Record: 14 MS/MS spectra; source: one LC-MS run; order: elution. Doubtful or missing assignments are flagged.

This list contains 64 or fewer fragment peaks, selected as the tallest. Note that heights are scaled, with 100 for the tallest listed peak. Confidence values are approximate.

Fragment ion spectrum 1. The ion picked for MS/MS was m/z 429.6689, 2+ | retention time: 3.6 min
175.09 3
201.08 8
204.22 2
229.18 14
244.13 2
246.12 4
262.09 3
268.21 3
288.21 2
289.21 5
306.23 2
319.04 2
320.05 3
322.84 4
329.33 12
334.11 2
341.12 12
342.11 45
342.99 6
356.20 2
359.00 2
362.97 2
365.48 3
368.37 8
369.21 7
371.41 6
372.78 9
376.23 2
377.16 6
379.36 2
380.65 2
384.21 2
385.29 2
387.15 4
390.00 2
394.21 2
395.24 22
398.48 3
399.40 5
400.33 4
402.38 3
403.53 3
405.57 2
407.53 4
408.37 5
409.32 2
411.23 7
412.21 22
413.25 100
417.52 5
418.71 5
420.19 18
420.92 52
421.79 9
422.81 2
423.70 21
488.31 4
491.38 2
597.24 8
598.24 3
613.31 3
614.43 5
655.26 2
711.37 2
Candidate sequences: no peptide assigned

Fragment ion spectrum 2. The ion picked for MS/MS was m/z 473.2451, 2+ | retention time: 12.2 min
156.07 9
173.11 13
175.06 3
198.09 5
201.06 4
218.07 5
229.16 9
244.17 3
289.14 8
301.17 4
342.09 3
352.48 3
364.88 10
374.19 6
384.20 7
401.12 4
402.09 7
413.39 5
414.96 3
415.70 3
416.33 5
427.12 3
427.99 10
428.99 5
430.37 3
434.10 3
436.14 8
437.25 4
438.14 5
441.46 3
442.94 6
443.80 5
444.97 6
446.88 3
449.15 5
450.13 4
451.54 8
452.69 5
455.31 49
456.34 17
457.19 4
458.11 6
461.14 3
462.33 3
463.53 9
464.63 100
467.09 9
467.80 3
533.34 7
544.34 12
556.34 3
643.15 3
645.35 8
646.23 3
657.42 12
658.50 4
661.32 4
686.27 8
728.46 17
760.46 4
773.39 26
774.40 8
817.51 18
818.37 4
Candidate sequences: {"GC(cam)ALKDKPG": 0.99}
Matched peaks:
464.63: p-H2O^2+
773.39: b(7)
728.46: y(7)
173.11: y(2)
657.42: y(6)
544.34: y(5)
364.88: y(7)^2+
156.07: y(2)-NH3
645.35: b(6)
774.40: b(7) M+1
289.14: b(3)
384.20: b(4)-H2O
374.19: a(4)
218.07: b(2)
416.33: y(4)
658.50: y(6) M+1
301.17: y(3)
646.23: b(6) M+1

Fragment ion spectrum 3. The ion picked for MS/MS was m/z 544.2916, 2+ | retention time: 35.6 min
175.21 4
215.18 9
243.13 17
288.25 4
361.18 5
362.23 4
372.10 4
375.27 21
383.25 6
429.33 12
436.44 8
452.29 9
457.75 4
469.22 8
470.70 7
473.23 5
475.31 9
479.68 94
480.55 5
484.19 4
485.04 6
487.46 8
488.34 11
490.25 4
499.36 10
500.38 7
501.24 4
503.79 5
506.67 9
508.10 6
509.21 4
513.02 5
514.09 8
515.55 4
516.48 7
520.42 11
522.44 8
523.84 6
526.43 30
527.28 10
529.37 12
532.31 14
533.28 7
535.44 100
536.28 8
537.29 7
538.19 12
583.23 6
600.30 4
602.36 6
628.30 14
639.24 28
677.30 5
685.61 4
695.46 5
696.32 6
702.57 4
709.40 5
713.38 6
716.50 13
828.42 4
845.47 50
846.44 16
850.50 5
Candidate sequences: {"LEENNLSLR": 0.99}
Matched peaks:
535.44: p-H2O^2+
845.47: y(7)
375.27: y(3)
243.13: b(2)
846.44: y(7) M+1
716.50: y(6)
488.34: y(4)
215.18: a(2)
469.22: b(4)-NH3
696.32: b(6)-NH3
713.38: b(6)
602.36: y(5)
583.23: b(5)-NH3
600.30: b(5)
828.42: y(7)-NH3
288.25: y(2)
372.10: b(3)
175.21: y(1)

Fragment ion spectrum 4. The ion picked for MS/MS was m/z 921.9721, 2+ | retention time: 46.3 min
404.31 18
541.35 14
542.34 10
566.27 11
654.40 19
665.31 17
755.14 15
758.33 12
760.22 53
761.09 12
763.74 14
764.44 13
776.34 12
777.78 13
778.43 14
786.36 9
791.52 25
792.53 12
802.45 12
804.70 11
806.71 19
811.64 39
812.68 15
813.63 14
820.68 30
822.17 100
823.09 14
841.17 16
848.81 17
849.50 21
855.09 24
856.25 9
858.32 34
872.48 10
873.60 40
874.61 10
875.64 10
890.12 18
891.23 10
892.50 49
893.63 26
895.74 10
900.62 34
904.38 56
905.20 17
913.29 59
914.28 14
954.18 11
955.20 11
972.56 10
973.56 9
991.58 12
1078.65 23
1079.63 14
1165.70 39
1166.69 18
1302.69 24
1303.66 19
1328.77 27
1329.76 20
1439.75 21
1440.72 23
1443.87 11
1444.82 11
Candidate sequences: {"TVAQN(deam)YSSVTHLHSIGK": 0.80, "TVAQ(deam)NYSSVTHLHSIGK": 0.05}
Matched peaks (best match):
822.17: y(15)^2+
913.29: p-H2O^2+
892.50: y(8)
1165.70: y(11)
1328.77: y(12)
893.63: y(8) M+1
791.52: y(7)
1302.69: b(12)
1440.72: b(13) M+1
1078.65: y(10)
1439.75: b(13)
1329.76: y(12) M+1
1303.66: b(12) M+1
654.40: y(6)
1166.69: y(11) M+1
404.31: y(4)
541.35: y(5)
1079.63: y(10) M+1
792.53: y(7) M+1
991.58: y(9)
1443.87: y(13)
1444.82: y(13) M+1

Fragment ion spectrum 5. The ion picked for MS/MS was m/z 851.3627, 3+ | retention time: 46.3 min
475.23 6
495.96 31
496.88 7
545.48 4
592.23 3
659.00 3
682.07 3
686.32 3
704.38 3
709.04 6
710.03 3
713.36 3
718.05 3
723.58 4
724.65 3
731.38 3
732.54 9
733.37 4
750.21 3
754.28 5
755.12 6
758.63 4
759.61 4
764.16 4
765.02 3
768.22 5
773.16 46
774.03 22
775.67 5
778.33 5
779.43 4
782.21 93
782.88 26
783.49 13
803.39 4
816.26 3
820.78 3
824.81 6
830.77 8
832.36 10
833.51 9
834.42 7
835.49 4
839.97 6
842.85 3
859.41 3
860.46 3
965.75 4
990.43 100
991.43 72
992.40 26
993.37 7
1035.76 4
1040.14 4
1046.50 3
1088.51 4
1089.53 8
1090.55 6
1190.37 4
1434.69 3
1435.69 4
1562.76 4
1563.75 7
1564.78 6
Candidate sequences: not identified

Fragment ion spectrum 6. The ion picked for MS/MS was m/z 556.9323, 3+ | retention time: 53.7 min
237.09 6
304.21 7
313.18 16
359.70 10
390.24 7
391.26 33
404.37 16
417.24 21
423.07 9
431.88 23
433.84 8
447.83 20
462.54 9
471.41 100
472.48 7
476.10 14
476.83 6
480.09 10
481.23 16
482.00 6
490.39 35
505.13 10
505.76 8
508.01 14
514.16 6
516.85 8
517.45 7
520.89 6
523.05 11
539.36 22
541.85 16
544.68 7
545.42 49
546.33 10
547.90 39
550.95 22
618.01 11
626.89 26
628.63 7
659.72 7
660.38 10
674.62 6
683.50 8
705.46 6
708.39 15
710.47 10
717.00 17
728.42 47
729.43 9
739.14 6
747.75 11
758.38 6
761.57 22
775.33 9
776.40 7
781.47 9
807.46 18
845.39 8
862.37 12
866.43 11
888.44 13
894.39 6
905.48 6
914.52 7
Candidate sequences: {"NLHDLDVSDN(deam)QLER": 0.65, "NLHDLDVSDNQ(deam)LER": 0.30}
Matched peaks (best match):
545.42: y(4)
626.89: b(11)^2+
431.88: y(7)^2+
417.24: y(3)
447.83: b(8)^2+
807.46: b(7)
481.23: y(8)^2+ or y(12)^3+
404.37: b(7)^2+
708.39: b(6)
862.37: y(7)
747.75: b(13)^2+
618.01: b(11)-H2O^2+
546.33: y(4) M+1
480.09: b(4)
660.38: y(5)
775.33: y(6)
683.50: b(12)^2+
304.21: y(2)
894.39: b(8)
758.38: y(6)-NH3

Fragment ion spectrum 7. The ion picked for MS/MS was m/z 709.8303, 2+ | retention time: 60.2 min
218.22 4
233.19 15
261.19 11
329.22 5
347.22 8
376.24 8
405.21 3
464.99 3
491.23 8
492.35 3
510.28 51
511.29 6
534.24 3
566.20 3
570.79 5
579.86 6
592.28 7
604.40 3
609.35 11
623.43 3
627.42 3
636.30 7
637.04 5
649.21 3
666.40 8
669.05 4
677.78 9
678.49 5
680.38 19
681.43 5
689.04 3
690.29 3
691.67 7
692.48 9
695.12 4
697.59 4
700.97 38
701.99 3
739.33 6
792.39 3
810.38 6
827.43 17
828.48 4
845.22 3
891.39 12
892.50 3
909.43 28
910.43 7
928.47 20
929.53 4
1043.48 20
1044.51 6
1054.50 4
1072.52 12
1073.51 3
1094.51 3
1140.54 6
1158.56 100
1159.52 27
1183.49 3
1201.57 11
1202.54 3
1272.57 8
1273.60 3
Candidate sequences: {"FLN(deam)DTM(ox)AVYEAK": 0.99}
Matched peaks:
1158.56: y(10)
510.28: y(4)
700.97: p-H2O^2+
909.43: b(8)
1159.52: y(10) M+1
928.47: y(8)
1043.48: y(9)
680.38: y(6)
827.43: y(7)
233.19: a(2)
891.39: b(8)-H2O
1072.52: b(9)
1201.57: b(10)
261.19: b(2)
609.35: y(5)
491.23: b(4)
1272.57: b(11)
347.22: y(3)
376.24: b(3)
636.30: y(11)^2+
511.29: y(4) M+1
579.86: y(10)^2+
1140.54: y(10)-H2O
739.33: b(6)
681.43: y(6) M+1
329.22: y(3)-H2O
929.53: y(8) M+1
218.22: y(2)
828.48: y(7) M+1
1054.50: b(9)-H2O
792.39: b(7)-H2O
1073.51: b(9) M+1
1202.54: b(10) M+1
1273.60: b(11) M+1
1183.49: b(10)-H2O

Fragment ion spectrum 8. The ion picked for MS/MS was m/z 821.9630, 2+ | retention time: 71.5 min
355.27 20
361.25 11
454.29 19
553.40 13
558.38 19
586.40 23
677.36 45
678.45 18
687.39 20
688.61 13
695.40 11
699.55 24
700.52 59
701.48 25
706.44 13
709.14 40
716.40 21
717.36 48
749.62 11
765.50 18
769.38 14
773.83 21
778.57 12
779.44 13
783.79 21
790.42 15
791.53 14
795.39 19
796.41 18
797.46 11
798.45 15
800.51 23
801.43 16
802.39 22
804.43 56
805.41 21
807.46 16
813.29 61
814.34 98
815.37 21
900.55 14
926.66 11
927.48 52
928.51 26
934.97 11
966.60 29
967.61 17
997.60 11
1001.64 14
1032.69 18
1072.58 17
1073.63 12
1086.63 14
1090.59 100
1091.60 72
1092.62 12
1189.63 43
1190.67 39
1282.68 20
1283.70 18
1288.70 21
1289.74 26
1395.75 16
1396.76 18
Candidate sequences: {"LLQVVYLHSNN(deam)ITK": 0.90, "LLQVVYLHSN(deam)NITK": 0.10}
Matched peaks (best match):
1090.59: y(9)
814.34: y(7)
1091.60: y(9) M+1
813.29: p-H2O^2+
927.48: y(8)
677.36: y(6)
1189.63: y(10)
709.14: y(12)^2+
1190.67: y(10) M+1
966.60: b(8)
928.51: y(8) M+1
1288.70: y(11)
815.37: y(7) M+1
716.40: b(6)
355.27: b(3)
1282.68: b(11)
454.29: b(4)
1283.70: b(11) M+1
765.50: y(13)^2+
678.45: y(6) M+1
967.61: b(8) M+1
1072.58: y(9)-H2O
1395.75: b(12)
553.40: b(5)
1073.63: y(9)-H2O M+1
361.25: y(3)

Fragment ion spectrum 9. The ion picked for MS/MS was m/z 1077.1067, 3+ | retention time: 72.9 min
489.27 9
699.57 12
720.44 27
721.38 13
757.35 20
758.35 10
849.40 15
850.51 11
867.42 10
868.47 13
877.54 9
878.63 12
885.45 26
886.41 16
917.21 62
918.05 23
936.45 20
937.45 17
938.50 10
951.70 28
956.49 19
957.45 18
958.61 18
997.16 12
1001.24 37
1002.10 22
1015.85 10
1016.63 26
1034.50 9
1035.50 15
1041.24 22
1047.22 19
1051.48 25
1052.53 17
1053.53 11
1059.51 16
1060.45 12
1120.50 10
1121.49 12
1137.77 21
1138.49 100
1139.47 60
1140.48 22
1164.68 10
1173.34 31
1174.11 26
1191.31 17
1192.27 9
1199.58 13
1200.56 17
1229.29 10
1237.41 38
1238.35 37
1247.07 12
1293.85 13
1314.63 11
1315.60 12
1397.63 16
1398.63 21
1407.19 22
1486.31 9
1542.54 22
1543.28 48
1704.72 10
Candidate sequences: {"TGVC(cam)PELQADQN(deam)C(cam)TQEC(cam)VSDSEC(cam)ADNLK": 0.85, "TGVC(cam)PELQADQ(deam)NC(cam)TQEC(cam)VSDSEC(cam)ADNLK": 0.10, "TGVC(cam)PELQADQNC(cam)TQ(deam)EC(cam)VSDSEC(cam)ADNLK": 0.05}
Matched peaks (best match):
1138.49: y(10)
917.21: b(16)^2+
1139.47: y(10) M+1
1237.41: y(21)^2+ or y(11)
1173.34: y(20)^2+
720.44: y(6)
885.45: b(8)
1051.48: y(9)
1137.77: y(19)^2+
757.35: b(7)
936.45: y(8)
956.49: b(9)
1191.31: b(21)^2+
1052.53: y(9) M+1
1397.63: y(12)
886.41: b(8) M+1
849.40: y(7)
721.38: y(6) M+1
1199.58: b(11)
1293.85: y(22)^2+
878.63: y(15)^2+
699.57: y(12)^2+
1121.49: y(10)-NH3
997.16: b(17)^2+
1314.63: b(12)
758.35: b(7) M+1
1120.50: y(10)-H2O
867.42: b(8)-H2O
1015.85: y(17)^2+
489.27: y(4)

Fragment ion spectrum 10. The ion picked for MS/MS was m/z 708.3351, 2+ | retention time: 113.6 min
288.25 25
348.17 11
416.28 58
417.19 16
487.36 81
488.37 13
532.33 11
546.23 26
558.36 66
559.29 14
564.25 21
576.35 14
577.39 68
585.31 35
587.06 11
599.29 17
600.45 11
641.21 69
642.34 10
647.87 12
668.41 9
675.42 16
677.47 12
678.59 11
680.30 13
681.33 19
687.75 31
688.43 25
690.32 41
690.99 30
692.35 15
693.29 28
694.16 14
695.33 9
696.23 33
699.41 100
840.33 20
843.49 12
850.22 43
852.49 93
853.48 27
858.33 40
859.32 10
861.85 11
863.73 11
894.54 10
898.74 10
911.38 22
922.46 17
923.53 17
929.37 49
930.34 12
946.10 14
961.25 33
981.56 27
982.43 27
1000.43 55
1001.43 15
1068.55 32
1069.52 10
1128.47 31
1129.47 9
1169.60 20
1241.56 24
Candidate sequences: {"N(deam)MTSEFFAAQLR": 0.99}
Matched peaks:
699.41: p-H2O^2+
852.49: y(7)
487.36: y(4)
558.36: y(5)
416.28: y(3)
1000.43: b(9)
929.37: b(8)
858.33: b(7)
585.31: y(10)^2+
1068.55: y(9)
1128.47: b(10)
693.29: b(6)-H2O
981.56: y(8)
853.48: y(7) M+1
546.23: b(5)-H2O
288.25: y(2)
688.43: y(6)-NH3
1241.56: b(11)
911.38: b(8)-H2O
564.25: b(5)
1169.60: y(10)
840.33: b(7)-H2O
1001.43: b(9) M+1
559.29: y(5) M+1
694.16: b(6)-H2O M+1
488.37: y(4) M+1
930.34: b(8) M+1
348.17: b(3)
1069.52: y(9) M+1
859.32: b(7) M+1
1129.47: b(10) M+1

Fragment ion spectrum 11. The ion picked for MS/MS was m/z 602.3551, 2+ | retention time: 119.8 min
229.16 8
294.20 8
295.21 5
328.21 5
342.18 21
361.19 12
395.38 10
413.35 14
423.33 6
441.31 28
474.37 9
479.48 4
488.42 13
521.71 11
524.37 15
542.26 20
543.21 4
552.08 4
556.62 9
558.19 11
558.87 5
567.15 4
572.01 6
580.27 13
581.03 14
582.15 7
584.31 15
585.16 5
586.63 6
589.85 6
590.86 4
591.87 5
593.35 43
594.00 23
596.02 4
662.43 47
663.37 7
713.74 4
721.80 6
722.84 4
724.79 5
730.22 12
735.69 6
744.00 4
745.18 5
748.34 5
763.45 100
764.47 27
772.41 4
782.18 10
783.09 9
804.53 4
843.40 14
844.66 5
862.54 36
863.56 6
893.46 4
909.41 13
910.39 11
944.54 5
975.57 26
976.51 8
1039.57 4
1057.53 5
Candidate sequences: {"LDLVTGMLTIK": 0.99}
Matched peaks:
763.45: y(7)
662.43: y(6)
593.35: p-H2O^2+
862.54: y(8)
441.31: b(4)
764.47: y(7) M+1
975.57: y(9)
342.18: b(3)
542.26: b(5)
524.37: b(5)-H2O
843.40: b(8)
413.35: a(4)
488.42: y(9)^2+
730.22: b(7)
361.19: y(3)
474.37: y(4)
294.20: y(5)-H2O^2+
229.16: b(2)
976.51: y(9) M+1
663.37: y(6) M+1
863.56: y(8) M+1
423.33: b(4)-H2O
944.54: b(9)
1057.53: b(10)
1039.57: b(10)-H2O
543.21: b(5) M+1

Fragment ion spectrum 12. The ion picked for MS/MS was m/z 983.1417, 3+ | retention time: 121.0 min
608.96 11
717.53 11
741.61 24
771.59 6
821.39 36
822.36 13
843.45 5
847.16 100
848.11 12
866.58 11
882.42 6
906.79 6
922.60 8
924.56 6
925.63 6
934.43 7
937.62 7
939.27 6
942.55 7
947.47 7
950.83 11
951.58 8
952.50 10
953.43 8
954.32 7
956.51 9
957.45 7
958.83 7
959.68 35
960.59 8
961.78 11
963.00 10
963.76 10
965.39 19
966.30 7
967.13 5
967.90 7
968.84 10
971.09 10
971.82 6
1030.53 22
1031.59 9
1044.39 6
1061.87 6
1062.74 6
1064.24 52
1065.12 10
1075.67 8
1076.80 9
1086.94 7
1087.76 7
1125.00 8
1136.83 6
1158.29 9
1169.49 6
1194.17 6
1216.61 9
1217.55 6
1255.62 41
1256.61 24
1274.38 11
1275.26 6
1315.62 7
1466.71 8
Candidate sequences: {"DVYSN(deam)LSHLPGAPGGPPAPQGLPYC(cam)PER": 0.75}
Matched peaks:
847.16: y(16)^2+
1064.24: b(22)^2+
1255.62: b(12)
821.39: y(6)
959.68: y(19)^2+
1256.61: b(12) M+1
741.61: y(13)^2+
1030.53: b(9)
822.36: y(6) M+1
608.96: y(10)^2+
1274.38: b(25)^2+
866.58: b(18)^2+
1031.59: b(9) M+1
1216.61: y(10)
1466.71: b(15)
934.43: y(7)
1217.55: y(10) M+1
1194.17: b(24)^2+
882.42: y(17)^2+

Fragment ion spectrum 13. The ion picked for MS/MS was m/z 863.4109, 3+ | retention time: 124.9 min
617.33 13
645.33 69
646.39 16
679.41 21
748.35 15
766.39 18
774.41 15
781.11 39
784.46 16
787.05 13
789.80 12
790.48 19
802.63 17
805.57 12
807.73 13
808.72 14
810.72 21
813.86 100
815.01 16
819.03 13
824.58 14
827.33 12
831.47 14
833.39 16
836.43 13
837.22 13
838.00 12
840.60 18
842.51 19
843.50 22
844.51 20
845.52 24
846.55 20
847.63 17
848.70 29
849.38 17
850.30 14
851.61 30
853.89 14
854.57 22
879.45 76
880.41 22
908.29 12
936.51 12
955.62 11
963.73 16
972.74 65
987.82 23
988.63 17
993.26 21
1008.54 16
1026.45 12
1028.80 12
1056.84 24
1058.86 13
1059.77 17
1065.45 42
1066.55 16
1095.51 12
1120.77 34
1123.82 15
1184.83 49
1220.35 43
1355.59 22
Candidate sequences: {"NHNSLLSLPQEPYSFSEPAQQAM": 0.99}
Matched peaks:
879.45: b(8)
645.33: y(6)
972.74: b(17)^2+
1184.83: b(21)^2+
1220.35: b(22)^2+
1120.77: b(20)^2+
1056.84: b(19)^2+
880.41: b(8) M+1
1355.59: y(12)
679.41: b(6)
766.39: b(7)
646.39: y(6) M+1
1008.54: y(9)
774.41: y(7)
748.35: b(7)-H2O
617.33: b(11)^2+
908.29: b(16)^2+
1095.51: y(10)

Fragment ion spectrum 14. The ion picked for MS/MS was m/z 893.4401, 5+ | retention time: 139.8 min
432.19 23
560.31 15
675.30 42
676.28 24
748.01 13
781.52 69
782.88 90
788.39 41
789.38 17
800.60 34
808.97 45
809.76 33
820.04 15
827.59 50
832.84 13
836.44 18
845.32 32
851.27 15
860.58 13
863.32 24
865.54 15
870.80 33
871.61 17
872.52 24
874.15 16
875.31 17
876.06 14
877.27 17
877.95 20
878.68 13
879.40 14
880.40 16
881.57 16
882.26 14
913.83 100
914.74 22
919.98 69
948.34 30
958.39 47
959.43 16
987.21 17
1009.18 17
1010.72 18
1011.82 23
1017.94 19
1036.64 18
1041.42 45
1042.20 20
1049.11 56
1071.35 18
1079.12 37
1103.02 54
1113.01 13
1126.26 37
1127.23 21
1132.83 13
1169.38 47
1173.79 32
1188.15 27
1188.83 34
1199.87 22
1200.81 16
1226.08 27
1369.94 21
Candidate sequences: {"RGHVESHDFVGC(cam)IMEFAVNGRPLEPSQALAAQGILDQC(cam)PR picked at isotope +1": 0.95}
Matched peaks:
913.83: b(24)^3+
958.39: y(8)
1041.42: b(28)^3+
675.30: y(5)
788.39: y(6)
1079.12: b(29)^3+
1126.26: b(31)^3+
800.60: b(21)^3+
870.80: b(23)^3+
676.28: y(5) M+1
432.19: y(3)
1369.94: b(24)^2+
877.95: b(15)^2+
1036.64: b(18)^2+
987.21: b(17)^2+
789.38: y(6) M+1
959.43: y(8) M+1
560.31: y(4)
748.01: b(13)^2+
832.84: b(22)^3+
1113.01: b(20)-H2O^2+

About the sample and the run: Sample source (organism): Homo sapiens. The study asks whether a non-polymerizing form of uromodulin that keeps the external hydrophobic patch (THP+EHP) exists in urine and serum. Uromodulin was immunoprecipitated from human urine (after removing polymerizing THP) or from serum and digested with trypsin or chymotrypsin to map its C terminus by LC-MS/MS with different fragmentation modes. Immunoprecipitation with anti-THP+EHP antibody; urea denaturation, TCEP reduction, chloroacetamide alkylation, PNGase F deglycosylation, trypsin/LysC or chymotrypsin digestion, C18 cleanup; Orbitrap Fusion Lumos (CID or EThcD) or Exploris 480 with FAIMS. Experimental condition: method: Orbitrap Fusion Lumos, trypsin digest, CID. The protease here was trypsin. Peptides were fragmented with CID. Fragment masses are of low resolution, good to about 0.5 m/z.